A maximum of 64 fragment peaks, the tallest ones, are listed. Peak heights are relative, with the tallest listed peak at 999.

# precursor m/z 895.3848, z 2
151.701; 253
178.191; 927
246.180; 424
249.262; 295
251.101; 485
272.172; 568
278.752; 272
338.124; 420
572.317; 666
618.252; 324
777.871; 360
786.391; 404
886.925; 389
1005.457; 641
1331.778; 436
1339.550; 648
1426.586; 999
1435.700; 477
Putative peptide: YSISSSC[Carbamidomethyl]SSSGDSGGVPR (confidence 90%)
Error: -1.9 ppm
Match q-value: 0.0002
Measured neutral mass: 1788.755 Da
Stretches of unproven order: Y1-S2, S5-C7, S8-D12, S13-V16, P17-R18
Fragment ions: [(1426.586, "y15"), (572.317, "y6"), (1339.550, "y14"), (1005.457, "y11"), (272.172, "y2"), (251.101, "b2"), (618.252, "y13-NH3^2+")]

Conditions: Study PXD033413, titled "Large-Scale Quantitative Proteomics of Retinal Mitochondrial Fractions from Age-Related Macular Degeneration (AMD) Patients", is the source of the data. Sample source (organism): Homo sapiens. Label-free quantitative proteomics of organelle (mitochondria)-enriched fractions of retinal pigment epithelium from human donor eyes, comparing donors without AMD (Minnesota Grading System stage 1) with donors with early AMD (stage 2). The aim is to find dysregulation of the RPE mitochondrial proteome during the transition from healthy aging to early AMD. Digestion protease: trypsin. Instrument for these spectra: Orbitrap Fusion Lumos.